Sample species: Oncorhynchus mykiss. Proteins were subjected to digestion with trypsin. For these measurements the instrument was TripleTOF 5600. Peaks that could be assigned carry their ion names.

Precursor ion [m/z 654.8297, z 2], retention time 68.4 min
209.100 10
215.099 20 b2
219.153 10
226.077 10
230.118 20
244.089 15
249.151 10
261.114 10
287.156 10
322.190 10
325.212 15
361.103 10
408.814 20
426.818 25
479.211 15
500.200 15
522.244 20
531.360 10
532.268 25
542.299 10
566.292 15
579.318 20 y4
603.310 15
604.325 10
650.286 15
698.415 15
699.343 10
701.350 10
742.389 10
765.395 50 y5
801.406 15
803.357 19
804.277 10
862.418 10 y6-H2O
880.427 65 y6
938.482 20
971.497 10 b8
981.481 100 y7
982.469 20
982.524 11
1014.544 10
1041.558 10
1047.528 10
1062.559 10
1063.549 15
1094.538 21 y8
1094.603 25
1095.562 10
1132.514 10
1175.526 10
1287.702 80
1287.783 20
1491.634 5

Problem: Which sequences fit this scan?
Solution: DVLTDWQIYR 0.99

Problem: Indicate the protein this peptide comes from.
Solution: Galactosidase, beta 1-like (glb1l, A0A8K9XPJ7), residues 502 to 511.